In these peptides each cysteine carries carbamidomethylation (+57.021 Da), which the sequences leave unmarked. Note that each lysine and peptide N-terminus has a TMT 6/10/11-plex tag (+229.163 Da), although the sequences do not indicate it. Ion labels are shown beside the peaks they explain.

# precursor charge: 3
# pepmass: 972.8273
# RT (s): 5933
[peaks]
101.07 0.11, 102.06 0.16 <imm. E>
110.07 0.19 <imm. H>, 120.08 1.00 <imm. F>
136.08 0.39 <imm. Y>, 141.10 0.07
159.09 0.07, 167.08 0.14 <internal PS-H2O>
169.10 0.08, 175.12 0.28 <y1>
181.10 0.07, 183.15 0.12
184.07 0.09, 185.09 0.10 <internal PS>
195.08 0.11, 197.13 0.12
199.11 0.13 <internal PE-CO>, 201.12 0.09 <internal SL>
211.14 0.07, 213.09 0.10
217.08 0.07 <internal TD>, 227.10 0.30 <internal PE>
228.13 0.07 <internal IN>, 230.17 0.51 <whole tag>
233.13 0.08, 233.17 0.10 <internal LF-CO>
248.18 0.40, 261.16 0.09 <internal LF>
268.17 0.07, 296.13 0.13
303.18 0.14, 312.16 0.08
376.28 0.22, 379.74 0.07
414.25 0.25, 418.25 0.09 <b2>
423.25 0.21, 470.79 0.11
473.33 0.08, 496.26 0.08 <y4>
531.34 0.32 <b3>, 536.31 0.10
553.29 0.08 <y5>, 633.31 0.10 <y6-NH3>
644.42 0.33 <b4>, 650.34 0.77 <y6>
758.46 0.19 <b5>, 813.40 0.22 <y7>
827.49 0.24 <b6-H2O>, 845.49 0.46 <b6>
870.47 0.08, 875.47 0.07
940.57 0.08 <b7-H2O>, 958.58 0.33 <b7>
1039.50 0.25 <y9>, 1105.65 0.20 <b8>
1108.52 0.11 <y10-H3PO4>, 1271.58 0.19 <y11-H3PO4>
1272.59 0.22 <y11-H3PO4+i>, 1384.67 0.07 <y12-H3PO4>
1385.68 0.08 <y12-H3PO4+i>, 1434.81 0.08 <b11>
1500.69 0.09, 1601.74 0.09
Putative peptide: STLINSLFLTDLYS[+79.9663]PEYPGPSHR
P(correct): 99%
Not ruled out: none
Modifications: phosphorylation on S14 | Molecular formula: C127[13C]4H200N30[15N]O42P | Calculated monoisotopic mass: 2915.4309 Da | Precursor error: +10.0 ppm | Matched intensity: 71% | Backbone bonds with an ion: 14 of 22 | Protein: Septin-7 (Septin7, O55131) | Location: 63-85 | Species: Mus musculus

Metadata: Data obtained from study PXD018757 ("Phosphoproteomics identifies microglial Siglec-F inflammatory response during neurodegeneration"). Source organism: Mus musculus. Sample details: method: TMT labelled, phosphopeptide enrichment, LC-MS/MS. Peptides were produced with trypsin as the protease. Fragmentation was done with HCD.